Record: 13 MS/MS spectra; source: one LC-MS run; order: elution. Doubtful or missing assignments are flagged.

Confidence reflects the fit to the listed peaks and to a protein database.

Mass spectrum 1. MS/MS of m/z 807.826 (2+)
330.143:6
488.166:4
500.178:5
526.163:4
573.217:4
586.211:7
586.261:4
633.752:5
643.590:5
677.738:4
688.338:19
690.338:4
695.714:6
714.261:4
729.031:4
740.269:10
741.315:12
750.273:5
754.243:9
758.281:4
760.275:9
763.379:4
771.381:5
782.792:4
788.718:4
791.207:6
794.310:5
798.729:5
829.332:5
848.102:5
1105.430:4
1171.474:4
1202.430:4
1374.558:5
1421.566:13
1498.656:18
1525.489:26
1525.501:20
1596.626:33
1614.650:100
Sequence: QNSNSQST[Phospho]PGSSGQR (confidence 0.80) or QNSNSQS[Phospho]TPGSSGQR (confidence 0.10) or something else (confidence 0.10)
The site of the modification is ambiguous.
Precursor neutral mass: 1613.637 Da
What each peak is for the leading candidate: 330.14 b3 | 688.34 y7 | 771.38 y8-H3PO4 | 829.33 b8-H3PO4 | 1171.47 y11 | 1614.65 prec

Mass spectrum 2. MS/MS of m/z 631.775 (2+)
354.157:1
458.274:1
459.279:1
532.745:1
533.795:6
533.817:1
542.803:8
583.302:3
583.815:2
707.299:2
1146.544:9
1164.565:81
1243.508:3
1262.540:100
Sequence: S[Phospho]RSRAS[Phospho]PVSR (confidence 0.30) or SRS[Phospho]RAS[Phospho]PVSR (confidence 0.20) or S[Phospho]RS[Phospho]RASPVSR (confidence 0.05) or something else (confidence 0.45)
The site of the modification is ambiguous.
Precursor neutral mass: 1261.535 Da
What each peak is for the leading candidate: 354.16 b6-H3PO4++ | 458.27 y4 | 707.30 b6-H3PO4 | 1262.54 prec

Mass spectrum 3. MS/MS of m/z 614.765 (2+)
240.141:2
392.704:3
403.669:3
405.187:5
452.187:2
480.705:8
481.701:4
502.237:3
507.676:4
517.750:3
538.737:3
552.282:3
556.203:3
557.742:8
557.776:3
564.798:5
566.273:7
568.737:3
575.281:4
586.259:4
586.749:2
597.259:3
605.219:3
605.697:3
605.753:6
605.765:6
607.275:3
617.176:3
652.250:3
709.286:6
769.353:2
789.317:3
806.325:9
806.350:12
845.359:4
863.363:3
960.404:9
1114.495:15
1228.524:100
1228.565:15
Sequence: GGPGPGPGPY[Phospho]HR (confidence 0.99)
PTMs: phosphorylation on Y10
Molecular formula: C51H74N17O17P
Calculated monoisotopic mass: 1227.5186 Da
Intensity explained: 64%
Protein match: Serine/threonine-protein phosphatase 1 regulatory subunit 10 (PPP1R10, Q96QC0)
Taxon: Homo sapiens
Precursor neutral mass: 1227.515 Da
What each peak is: 403.67 y6++ | 405.19 b6-H2O | 480.71 y8++ | 502.24 b7-H2O | 557.74 y10++ | 586.26 y11++ | 605.77 prec-H2O++ | 652.25 y4 | 709.29 y5 | 789.32 y6-NH3 | 806.33 y6 | 863.36 y7 | 960.40 y8 | 1114.50 y10 | 1228.52 prec

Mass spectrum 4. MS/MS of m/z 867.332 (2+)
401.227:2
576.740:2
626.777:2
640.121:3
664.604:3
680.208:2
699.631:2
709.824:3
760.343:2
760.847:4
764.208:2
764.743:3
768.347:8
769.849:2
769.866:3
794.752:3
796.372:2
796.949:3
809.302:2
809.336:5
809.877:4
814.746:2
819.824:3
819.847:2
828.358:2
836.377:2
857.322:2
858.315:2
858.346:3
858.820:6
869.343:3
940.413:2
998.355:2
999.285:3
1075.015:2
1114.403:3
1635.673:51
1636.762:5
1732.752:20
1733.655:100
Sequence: HS[Phospho]NSSSGSLTNT[Phospho]PER (confidence 0.20) or HSNS[Phospho]SSGSLTNT[Phospho]PER (confidence 0.15) or HSNSS[Phospho]SGSLTNT[Phospho]PER (confidence 0.10) or HSNSSS[Phospho]GSLTNT[Phospho]PER (confidence 0.10) or something else (confidence 0.45)
The site of the modification is ambiguous.
Precursor neutral mass: 1732.649 Da
What each peak is for the leading candidate: 680.21 b6 | 858.32 prec-H2O++ | 858.82 prec-NH3++ | 940.41 b10-H3PO4 | 1733.66 prec

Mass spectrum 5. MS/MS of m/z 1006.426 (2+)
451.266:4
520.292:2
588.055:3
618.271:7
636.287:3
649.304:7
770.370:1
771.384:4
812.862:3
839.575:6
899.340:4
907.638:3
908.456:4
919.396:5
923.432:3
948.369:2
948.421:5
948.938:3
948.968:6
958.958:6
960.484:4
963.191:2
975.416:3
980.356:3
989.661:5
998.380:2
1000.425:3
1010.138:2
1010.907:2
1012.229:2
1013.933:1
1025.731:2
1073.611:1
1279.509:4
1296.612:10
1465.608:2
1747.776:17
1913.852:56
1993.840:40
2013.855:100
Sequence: S[Phospho]PVGKS[Phospho]PPSTGSTYGSSQK (confidence 0.60) or S[Phospho]PVGKSPPSTGS[Phospho]TYGSSQK (confidence 0.10) or S[Phospho]PVGKSPPS[Phospho]TGSTYGSSQK (confidence 0.05) or something else (confidence 0.25)
The site of the modification is ambiguous.
Precursor neutral mass: 2010.837 Da
What each peak is for the leading candidate: 451.27 b5-H3PO4 | 618.27 b6-H3PO4 | 770.37 y7 | 980.36 b9-NH3 | 1296.61 y13 | 1465.61 b15-H3PO4 | 1747.78 y17

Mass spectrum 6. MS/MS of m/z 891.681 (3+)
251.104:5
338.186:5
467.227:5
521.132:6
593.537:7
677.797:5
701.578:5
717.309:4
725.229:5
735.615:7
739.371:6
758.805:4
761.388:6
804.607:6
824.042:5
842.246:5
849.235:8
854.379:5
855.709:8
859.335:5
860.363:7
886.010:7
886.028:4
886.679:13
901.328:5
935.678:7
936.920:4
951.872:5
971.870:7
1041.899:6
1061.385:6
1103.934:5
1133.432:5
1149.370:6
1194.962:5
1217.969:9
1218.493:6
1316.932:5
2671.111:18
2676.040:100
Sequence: THVESC[Carbamidomethyl]C[Carbamidomethyl]EETY[Phospho]ETLDHGSEPGR (confidence 0.45) or THVESC[Carbamidomethyl]C[Carbamidomethyl]EETYET[Phospho]LDHGSEPGR (confidence 0.05) or something else (confidence 0.50)
The site of the modification is ambiguous.
Precursor neutral mass: 2672.021 Da
What each peak is for the leading candidate: 338.19 b3 | 467.23 b4 | 854.38 y8 | 886.01 prec-NH3+++ | 901.33 b14-H2O++ | 971.87 y16-NH3++ | 1217.97 y20++

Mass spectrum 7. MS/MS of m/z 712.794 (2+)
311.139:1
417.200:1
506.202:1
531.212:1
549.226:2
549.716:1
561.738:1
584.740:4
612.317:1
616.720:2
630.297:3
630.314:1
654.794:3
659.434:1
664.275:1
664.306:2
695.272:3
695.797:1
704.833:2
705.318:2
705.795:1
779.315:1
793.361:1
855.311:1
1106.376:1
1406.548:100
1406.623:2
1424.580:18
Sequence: QQAS[Phospho]HYLY[Phospho]VR (confidence 0.70) or QQASHY[Phospho]LY[Phospho]VR (confidence 0.10) or QQAS[Phospho]HY[Phospho]LYVR (confidence 0.10)
The site of the modification is ambiguous.
Protein match: Ribosomal RNA-processing protein 7 homolog A (RRP7A, Q9Y3A4)
Taxon: Homo sapiens
Precursor neutral mass: 1423.573 Da
What each peak is for the leading candidate: 311.14 b3-NH3 | 584.74 y8++ | 616.72 b9-H2O++ | 630.30 y4 | 793.36 y5 | 1424.58 prec

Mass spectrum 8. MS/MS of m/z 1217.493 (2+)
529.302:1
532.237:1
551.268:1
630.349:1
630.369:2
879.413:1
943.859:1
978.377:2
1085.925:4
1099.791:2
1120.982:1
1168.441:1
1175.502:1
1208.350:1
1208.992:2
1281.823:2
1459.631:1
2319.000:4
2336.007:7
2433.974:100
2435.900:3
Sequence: YTPTS[Phospho]PSYSPSS[Phospho]PEYTPTSPK (confidence 0.10) or YT[Phospho]PTSPSYSPSS[Phospho]PEYTPTSPK (confidence 0.10) or YTPTS[Phospho]PSYS[Phospho]PSSPEYTPTSPK (confidence 0.05) or something else (confidence 0.75)
The site of the modification is ambiguous.
Precursor neutral mass: 2432.971 Da
What each peak is for the leading candidate: 529.30 y5 | 532.24 b5-H3PO4 | 630.35 y6 | 1208.99 prec-NH3++ | 2433.97 prec

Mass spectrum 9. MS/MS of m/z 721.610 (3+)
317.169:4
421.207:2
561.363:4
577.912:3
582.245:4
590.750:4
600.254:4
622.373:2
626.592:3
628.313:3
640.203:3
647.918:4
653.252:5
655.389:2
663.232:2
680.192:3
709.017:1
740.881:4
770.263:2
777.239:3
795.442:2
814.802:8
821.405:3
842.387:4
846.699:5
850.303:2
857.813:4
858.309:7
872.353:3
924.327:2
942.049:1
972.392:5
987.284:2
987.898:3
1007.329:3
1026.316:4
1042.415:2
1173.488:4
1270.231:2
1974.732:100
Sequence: STPYSAY[Phospho]DPETY[Phospho]TGHWK (confidence 0.70) or STPYSAY[Phospho]DPET[Phospho]YTGHWK (confidence 0.10) or something else (confidence 0.20)
The site of the modification is ambiguous.
Precursor neutral mass: 2161.808 Da
What each peak is for the leading candidate: 590.75 y9-H2O++ | 628.31 y5 | 770.26 y11-NH3++ | 850.30 b7 | 857.81 y13++ | 858.31 y13++ isotope | 972.39 y7 | 1974.73 y15

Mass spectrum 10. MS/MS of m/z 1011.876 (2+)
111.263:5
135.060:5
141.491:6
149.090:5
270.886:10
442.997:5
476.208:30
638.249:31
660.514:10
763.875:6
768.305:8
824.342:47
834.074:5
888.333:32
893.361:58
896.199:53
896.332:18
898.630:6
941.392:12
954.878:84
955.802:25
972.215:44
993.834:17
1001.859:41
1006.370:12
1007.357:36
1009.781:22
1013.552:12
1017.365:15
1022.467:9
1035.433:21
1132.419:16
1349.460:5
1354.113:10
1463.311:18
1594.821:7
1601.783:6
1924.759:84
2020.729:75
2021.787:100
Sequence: DYLLS[Phospho]ESEDEGDNDGER (confidence 0.40) or DY[Phospho]LLSESEDEGDNDGER (confidence 0.30) or DYLLSES[Phospho]EDEGDNDGER (confidence 0.15)
The site of the modification is ambiguous.
Protein match: U3 small nucleolar RNA-associated protein 14 homolog A (UTP14A, Q9BVJ6)
Taxon: Homo sapiens
Precursor neutral mass: 2021.737 Da
What each peak is for the leading candidate: 476.21 y4 | 888.33 b7 | 1006.37 y9 | 1017.37 b8 | 1132.42 b9

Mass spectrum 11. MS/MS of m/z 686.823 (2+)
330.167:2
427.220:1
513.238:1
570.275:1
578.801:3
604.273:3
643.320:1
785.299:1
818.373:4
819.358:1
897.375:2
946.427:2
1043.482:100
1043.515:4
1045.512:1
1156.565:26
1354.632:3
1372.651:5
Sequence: SELPQDVY[Phospho]TIK (confidence 0.98)
PTMs: phosphorylation on Y8
Molecular formula: C58H94N13O23P
Calculated monoisotopic mass: 1371.6323 Da
Intensity explained: 88%
Protein match: Serine/threonine-protein phosphatase 2A 56 kDa regulatory subunit delta isoform (PPP2R5D, Q14738)
Taxon: Homo sapiens
Precursor neutral mass: 1371.631 Da
What each peak is: 330.17 b3 | 427.22 b4 | 513.24 y8-H2O++ | 570.28 y9-NH3++ | 604.27 y4 | 818.37 y6 | 946.43 y7 | 1043.48 y8 | 1156.57 y9

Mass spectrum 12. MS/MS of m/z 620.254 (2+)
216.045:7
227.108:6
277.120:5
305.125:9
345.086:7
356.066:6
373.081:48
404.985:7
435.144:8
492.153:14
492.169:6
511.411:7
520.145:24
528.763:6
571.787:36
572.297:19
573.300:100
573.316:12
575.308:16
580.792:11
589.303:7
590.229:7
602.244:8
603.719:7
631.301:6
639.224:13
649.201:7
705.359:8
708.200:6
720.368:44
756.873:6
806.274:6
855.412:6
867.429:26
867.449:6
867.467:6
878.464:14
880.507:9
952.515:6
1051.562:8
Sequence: Y[Phospho]EFFPEATR (confidence 0.90)
PTMs: phosphorylation on Y1
Molecular formula: C55H75N12O19P
Calculated monoisotopic mass: 1238.5009 Da
Intensity explained: 50%
Protein match: F-box only protein 38 (FBXO38, Q6PIJ6)
Taxon: Homo sapiens
Precursor neutral mass: 1238.493 Da
What each peak is: 216.05 a1 | 277.12 int EF | 345.09 a2 | 373.08 b2 | 492.15 a3 | 520.15 b3 | 573.30 y5 | 649.20 b4-H2O | 720.37 y6 | 867.43 y7

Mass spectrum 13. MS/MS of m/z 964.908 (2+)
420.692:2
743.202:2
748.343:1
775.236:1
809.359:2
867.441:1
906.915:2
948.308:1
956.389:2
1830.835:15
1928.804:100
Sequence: not identified
Precursor neutral mass: 1927.801 Da

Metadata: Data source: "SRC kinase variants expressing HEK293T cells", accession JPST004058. The sample material stems from Homo sapiens. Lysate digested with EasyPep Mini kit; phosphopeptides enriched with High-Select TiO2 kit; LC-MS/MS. Experimental condition: strain: HEK293T; material: cell lysate; extract: TiO2 phosphopeptide enrichment. Protease used: trypsin.